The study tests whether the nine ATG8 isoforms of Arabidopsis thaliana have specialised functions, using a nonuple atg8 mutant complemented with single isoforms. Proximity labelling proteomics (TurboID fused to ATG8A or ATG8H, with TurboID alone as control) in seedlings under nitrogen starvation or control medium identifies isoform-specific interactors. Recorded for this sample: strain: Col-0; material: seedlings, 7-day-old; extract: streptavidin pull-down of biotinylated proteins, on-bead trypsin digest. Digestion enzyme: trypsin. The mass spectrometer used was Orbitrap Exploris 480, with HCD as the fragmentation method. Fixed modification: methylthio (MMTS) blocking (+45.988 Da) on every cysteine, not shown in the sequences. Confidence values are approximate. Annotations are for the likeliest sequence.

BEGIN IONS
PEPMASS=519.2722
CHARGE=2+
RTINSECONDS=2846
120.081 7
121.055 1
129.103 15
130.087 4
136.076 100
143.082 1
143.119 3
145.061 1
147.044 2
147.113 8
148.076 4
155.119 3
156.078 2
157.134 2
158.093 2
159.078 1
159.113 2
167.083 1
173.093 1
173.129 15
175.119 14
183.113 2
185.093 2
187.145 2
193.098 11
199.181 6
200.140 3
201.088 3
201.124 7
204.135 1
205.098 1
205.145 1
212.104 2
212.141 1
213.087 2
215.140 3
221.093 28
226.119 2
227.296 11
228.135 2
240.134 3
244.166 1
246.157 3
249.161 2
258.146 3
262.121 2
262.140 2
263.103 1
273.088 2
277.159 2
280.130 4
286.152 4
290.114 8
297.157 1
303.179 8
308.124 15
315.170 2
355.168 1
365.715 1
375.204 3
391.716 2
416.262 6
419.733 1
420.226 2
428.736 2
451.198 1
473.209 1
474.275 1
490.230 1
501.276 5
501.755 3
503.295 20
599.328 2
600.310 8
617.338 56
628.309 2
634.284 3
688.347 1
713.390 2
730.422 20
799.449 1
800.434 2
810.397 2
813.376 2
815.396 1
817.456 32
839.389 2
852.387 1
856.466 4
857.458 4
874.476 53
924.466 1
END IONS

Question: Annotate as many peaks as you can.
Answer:
175.119 y1
303.179 y2
416.262 y3
503.295 y4
617.338 y5
730.422 y6
365.715 y6++
817.456 y7
874.476 y8
221.093 b2
308.124 b3
158.093 y1-NH3
286.152 y2-NH3
599.328 y5-H2O
600.310 y5-NH3
713.390 y6-NH3
799.449 y7-H2O
800.434 y7-NH3
856.466 y8-H2O
428.736 y8-H2O++
290.114 b3-H2O
193.098 a2
280.130 a3
145.061 internal-GS
173.129 internal-SL-CO
183.113 internal-SL-H2O
200.140 internal-LN-CO
201.124 internal-SL
228.135 internal-LN
240.134 internal-GSL-H2O
258.146 internal-GSL
297.157 internal-SLN-H2O
315.170 internal-SLN
136.076 Y immonium

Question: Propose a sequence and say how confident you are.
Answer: YGSLNSLQR
Match probability: 99%

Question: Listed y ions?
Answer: y1, y2, y3, y4, y5, y6, y7 and y8.